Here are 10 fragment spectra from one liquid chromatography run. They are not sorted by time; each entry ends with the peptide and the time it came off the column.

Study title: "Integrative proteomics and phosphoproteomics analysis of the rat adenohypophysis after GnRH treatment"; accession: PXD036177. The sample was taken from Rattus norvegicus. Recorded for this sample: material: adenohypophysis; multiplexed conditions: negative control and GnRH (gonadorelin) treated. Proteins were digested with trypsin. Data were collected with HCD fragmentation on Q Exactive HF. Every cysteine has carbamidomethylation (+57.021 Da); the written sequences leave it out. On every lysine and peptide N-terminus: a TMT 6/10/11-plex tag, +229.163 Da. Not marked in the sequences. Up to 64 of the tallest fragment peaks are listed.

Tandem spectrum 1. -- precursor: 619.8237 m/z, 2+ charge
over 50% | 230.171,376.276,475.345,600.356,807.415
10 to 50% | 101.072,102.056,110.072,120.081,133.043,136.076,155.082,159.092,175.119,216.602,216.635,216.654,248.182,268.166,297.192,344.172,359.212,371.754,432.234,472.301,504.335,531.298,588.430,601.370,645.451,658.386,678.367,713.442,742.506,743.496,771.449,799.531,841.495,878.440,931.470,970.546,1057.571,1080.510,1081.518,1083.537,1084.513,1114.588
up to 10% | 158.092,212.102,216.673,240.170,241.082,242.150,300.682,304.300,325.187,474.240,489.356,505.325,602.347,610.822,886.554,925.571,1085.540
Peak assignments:
175.119 → y1 +R
432.234 → b2 +SD
531.298 → b3 +V
678.367 → b4 +F
807.415 → b5 +E
878.440 → b6 +A
158.092 → y1-NH3
344.172 → y2-NH3
610.822 → precursor-H2O(2+)
102.056 → E immonium
120.081 → F immonium
159.092 → W immonium
230.171 → whole tag
Assignment: SDVFEAWR
ID confidence: very strong, 99%
Other contenders: none
RT: 41.7 min

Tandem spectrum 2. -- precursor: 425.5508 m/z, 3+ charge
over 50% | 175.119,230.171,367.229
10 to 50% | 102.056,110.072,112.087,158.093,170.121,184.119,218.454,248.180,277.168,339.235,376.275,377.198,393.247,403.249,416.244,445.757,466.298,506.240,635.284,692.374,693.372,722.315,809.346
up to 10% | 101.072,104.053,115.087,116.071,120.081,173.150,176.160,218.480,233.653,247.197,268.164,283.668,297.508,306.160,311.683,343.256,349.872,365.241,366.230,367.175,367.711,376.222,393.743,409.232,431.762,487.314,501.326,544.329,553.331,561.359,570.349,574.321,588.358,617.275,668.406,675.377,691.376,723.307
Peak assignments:
175.119 → y1 +R
306.160 → y2 +M
377.198 → y3 +A
506.240 → y4 +E
635.284 → y5 +E
722.315 → y6 +S
809.346 → y7 +S
367.229 → b1 +H
184.119 → b1(2+)
466.298 → b2 +V
233.653 → b2(2+)
553.331 → b3 +S
277.168 → b3(2+)
158.093 → y1-NH3
617.275 → y5-H2O
268.164 → b3-H2O(2+)
311.683 → b4-H2O(2+)
339.235 → a1
102.056 → E immonium
104.053 → M immonium
110.072 → H immonium
112.087 → R-NH3 immonium
230.171 → whole tag
Assignment: HVSSEEAMR
ID confidence: very strong, 99%
Other contenders: none
RT: 9.9 min

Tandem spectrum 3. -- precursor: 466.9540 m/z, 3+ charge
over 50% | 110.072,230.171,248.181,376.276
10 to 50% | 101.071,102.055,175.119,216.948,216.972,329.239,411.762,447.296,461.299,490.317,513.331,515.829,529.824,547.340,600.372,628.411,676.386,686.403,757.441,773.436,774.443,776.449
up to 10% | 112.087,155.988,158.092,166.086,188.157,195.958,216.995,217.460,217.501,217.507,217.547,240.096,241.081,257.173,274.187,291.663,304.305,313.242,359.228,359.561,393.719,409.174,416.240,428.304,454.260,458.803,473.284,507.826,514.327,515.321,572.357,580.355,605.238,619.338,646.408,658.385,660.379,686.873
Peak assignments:
376.276 → y1 +K
513.331 → y2 +H
257.173 → y2(2+)
600.372 → y3 +S
329.239 → b1 +V
428.304 → b2 +V
572.357 → b4 +GS
686.403 → b5 +N
110.072 → H immonium
230.171 → whole tag
Assignment: VVGSNISHK
ID confidence: very strong, 99%
Other contenders: none
RT: 18.9 min

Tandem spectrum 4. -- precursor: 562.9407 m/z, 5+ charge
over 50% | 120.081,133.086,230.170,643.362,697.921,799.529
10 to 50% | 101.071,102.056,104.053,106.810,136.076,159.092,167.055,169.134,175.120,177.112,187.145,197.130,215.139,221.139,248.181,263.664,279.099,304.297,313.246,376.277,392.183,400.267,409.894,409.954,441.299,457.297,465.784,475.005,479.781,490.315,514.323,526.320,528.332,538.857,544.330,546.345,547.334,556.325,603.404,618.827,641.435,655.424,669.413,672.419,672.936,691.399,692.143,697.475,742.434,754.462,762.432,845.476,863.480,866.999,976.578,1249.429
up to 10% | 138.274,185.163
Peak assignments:
376.277 → y1 +K
490.315 → y2 +N
603.404 → y3 +L
799.529 → y5 +PV
400.267 → y5(2+)
672.936 → y8(2+) +STK
457.297 → b2 +NL
544.330 → b3 +S
691.399 → b4 +F
762.432 → b5 +A
863.480 → b6 +T
976.578 → b7 +I
526.320 → b3-H2O
845.476 → b6-H2O
392.183 → internal IYD
528.332 → internal STK-H2O
546.345 → internal STK
120.081 → F immonium
136.076 → Y immonium
230.170 → whole tag
Assignment: NLSFATIYDVLSTKPVLNK
ID confidence: very strong, 99%
Other contenders: none
RT: 54.8 min

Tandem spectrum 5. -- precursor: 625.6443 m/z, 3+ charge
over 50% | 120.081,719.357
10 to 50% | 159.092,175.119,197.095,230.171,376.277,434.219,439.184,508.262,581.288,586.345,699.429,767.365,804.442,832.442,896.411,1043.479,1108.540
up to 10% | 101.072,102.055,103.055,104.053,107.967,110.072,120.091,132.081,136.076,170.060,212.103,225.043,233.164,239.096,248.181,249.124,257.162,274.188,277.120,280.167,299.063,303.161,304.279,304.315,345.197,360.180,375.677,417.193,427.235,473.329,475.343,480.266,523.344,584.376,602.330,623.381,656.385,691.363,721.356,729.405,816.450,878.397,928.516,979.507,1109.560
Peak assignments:
175.119 → y1 +R
274.188 → y2 +V
434.219 → y3 +C
581.288 → y4 +F
767.365 → y5 +W
896.411 → y6 +E
1043.479 → y7 +F
345.197 → b1 +D
508.262 → b2 +Y
719.357 → b4 +PN
832.442 → b5 +L
979.507 → b6 +F
257.162 → y2-NH3
417.193 → y3-NH3
375.677 → y5-NH3(2+)
878.397 → y6-H2O
480.266 → a2
691.363 → a4
804.442 → a5
212.103 → internal PN
249.124 → internal FE-CO
277.120 → internal FE
102.055 → E immonium
120.081 → F immonium
136.076 → Y immonium
159.092 → W immonium
230.171 → whole tag
Assignment: DYPNLFEWFCVR
ID confidence: very strong, 99%
Other contenders: none
RT: 56.0 min

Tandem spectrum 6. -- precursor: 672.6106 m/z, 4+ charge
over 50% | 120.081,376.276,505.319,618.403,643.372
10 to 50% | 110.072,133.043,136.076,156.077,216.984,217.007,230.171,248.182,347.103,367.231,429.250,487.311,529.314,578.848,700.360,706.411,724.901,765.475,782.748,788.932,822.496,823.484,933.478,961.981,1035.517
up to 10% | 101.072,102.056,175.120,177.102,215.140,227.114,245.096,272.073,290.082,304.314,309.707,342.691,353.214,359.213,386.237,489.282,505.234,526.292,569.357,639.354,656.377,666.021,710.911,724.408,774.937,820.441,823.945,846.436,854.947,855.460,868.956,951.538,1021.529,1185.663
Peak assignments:
376.276 → y1 +K
505.319 → y2 +E
618.403 → y3 +L
309.707 → y3(2+)
765.475 → y4 +F
822.496 → y5 +G
951.538 → y6 +E
367.231 → b1 +H
700.360 → b4 +FAD
529.314 → b5(2+) +K
353.214 → b5(3+)
578.848 → b6(2+) +V
386.237 → b6(3+)
643.372 → b7(2+) +E
429.250 → b7(3+)
724.901 → b8(2+) +Y
788.932 → b9(2+) +Q
526.292 → b9(3+)
868.956 → b10(2+) +C
933.478 → b11(2+) +E
961.981 → b12(2+) +G
1035.517 → b13(2+) +F
487.311 → y2-H2O
272.073 → internal CE-H2O
290.082 → internal CE
347.103 → internal CEG
101.072 → Q immonium
102.056 → E immonium
110.072 → H immonium
120.081 → F immonium
133.043 → C(cam) immonium
136.076 → Y immonium
230.171 → whole tag
Assignment: HFADKVEYQCEGFLEK
ID confidence: very strong, 99%
Other contenders: none
RT: 39.6 min

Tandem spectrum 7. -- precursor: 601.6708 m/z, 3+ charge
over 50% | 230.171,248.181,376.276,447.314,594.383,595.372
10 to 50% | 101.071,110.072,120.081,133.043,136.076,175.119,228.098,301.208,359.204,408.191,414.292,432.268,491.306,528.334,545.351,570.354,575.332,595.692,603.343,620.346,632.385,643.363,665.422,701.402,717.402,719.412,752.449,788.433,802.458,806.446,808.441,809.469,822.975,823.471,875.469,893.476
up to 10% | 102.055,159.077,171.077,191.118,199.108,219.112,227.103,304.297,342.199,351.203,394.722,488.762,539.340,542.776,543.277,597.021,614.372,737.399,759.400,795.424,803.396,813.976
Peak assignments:
376.276 → y1 +K
447.314 → y2 +A
594.383 → y3 +F
665.422 → y4 +A
752.449 → y5 +S
809.469 → y6 +G
432.268 → b2 +TT
545.351 → b3 +L
632.385 → b4 +S
719.412 → b5 +S
806.446 → b6 +S
893.476 → b7 +S
614.372 → b4-H2O
701.402 → b5-H2O
788.433 → b6-H2O
875.469 → b7-H2O
159.077 → internal TG
191.118 → internal AF-CO
219.112 → internal AF
120.081 → F immonium
230.171 → whole tag
Assignment: TTLSSSSTGSAFAK
ID confidence: very strong, 99%
Other contenders: none
RT: 31.7 min

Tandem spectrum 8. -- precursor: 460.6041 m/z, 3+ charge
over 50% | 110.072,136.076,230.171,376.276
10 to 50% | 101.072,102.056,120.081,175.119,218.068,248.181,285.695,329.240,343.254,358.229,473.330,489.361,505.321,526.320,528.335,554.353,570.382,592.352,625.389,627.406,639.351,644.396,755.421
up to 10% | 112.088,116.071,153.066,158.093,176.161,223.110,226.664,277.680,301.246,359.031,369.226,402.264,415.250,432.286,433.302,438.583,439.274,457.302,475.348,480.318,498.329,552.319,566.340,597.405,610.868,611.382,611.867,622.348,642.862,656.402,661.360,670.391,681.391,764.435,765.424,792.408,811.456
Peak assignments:
376.276 → y1 +K
505.321 → y2 +E
592.352 → y3 +S
755.421 → y4 +Y
358.229 → b2 +GA
526.320 → b4 +PA
625.389 → b5 +V
102.056 → E immonium
136.076 → Y immonium
230.171 → whole tag
Assignment: GAPAVYSEK
ID confidence: very strong, 99%
Other contenders: none
RT: 25.0 min

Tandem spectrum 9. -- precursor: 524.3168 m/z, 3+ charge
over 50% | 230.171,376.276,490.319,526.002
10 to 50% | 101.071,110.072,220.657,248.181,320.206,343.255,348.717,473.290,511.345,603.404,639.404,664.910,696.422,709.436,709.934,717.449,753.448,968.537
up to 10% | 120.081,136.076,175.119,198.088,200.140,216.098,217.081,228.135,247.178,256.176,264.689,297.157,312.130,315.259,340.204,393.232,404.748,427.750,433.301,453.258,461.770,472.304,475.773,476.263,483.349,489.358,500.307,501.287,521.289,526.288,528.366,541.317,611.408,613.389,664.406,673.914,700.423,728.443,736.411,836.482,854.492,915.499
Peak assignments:
376.276 → y1 +K
490.319 → y2 +N
603.404 → y3 +I
717.449 → y4 +N
343.255 → b1 +I
511.345 → b3 +PA
639.404 → b4 +Q
696.422 → b5 +G
753.448 → b6 +G
854.492 → b7 +T
968.537 → b8 +N
473.290 → y2-NH3
700.423 → y4-NH3
836.482 → b7-H2O
315.259 → a1
483.349 → a3
611.408 → a4
198.088 → internal TN-H2O
200.140 → internal NI-CO
216.098 → internal TN
228.135 → internal NI
297.157 → internal PAQ
101.071 → Q immonium
230.171 → whole tag
Assignment: IPAQGGTNINK
ID confidence: very strong, 99%
Other contenders: none
RT: 28.4 min

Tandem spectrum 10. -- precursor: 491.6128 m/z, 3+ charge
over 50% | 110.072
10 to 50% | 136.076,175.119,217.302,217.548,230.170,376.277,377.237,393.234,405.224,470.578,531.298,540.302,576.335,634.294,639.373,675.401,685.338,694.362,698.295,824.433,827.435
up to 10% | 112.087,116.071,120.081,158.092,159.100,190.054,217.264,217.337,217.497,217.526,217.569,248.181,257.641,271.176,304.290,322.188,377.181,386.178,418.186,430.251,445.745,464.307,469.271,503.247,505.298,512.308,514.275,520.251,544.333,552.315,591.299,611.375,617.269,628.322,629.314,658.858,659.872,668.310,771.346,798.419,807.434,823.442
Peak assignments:
175.119 → y1 +R
514.275 → y4 +HTT
257.641 → y4(2+)
628.322 → y5 +N
685.338 → y6 +G
798.419 → y7 +L
377.237 → b1 +F
505.298 → b3 +GA
576.335 → b4 +A
675.401 → b5 +V
158.092 → y1-NH3
668.310 → y6-NH3
540.302 → b9-NH3(2+)
110.072 → H immonium
112.087 → R-NH3 immonium
120.081 → F immonium
230.170 → whole tag
Assignment: FGAAVLGNHTTR
ID confidence: very strong, 99%
Other contenders: none
RT: 29.3 min